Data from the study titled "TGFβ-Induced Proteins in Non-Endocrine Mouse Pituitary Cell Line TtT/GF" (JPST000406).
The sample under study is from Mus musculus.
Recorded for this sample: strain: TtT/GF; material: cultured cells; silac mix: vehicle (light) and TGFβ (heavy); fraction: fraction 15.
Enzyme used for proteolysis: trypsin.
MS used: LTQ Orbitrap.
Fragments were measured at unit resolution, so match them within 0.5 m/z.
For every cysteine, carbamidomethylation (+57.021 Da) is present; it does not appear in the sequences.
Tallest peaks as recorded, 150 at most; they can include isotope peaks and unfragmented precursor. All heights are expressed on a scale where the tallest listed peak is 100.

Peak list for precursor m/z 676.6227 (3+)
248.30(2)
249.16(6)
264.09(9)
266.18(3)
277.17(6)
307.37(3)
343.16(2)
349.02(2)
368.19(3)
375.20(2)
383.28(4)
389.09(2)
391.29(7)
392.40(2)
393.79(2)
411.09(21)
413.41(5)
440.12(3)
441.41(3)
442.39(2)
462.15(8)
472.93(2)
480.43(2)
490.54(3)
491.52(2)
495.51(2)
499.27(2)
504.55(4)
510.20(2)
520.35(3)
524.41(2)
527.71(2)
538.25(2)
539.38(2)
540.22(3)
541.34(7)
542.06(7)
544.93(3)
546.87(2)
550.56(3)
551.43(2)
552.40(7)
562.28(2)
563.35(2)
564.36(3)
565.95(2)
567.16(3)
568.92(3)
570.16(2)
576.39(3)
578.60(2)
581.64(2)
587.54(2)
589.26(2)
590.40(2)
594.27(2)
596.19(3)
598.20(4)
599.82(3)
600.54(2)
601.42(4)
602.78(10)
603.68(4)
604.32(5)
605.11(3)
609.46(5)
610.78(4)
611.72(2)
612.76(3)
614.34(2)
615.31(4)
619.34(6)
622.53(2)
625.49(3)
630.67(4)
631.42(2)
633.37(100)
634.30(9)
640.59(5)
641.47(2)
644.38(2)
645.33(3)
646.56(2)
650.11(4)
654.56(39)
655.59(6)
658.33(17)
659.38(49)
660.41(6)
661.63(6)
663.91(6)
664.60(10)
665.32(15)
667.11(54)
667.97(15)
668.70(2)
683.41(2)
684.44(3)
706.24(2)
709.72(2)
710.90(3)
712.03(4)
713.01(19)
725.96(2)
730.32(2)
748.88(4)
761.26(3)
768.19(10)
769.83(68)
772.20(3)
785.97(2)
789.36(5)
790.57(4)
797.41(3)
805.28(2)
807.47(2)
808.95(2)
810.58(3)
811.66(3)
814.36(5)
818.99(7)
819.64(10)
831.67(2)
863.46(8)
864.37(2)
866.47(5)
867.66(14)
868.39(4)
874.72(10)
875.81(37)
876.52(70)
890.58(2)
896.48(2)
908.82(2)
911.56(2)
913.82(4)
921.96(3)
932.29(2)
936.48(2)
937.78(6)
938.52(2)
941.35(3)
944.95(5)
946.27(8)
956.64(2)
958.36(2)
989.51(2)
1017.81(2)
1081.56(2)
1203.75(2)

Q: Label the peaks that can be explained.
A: 602.78 -> y_9^2+, 713.01 -> y_11^2+ +GY, 769.83 -> y_12^2+ +N, 819.64 -> y_13^2+ +V, 876.52 -> y_14^2+ +N, 277.17 -> b_2 +FE, 391.29 -> b_3 +N, 604.32 -> b_5 +VN, 867.66 -> y_14-H2O^2+, 249.16 -> a_2, 633.37 -> a_6, 392.40 -> b_3 iso1

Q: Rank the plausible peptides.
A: FENVNGYTNCCFGFHR[Label:13C(6)]
Probability correct: 99%

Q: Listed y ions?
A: y9, y11, y12, y13 and y14.

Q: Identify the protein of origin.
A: Asparagine synthetase [glutamine-hydrolyzing] (Asns, Q61024), residues 34 to 49.

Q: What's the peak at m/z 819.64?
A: m/z 819.64 is labelled y_13^2+, which refers to the last 13 residues (VNGYTNCCFGFHR), charge 2+.

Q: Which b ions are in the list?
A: b2, b3 and b5.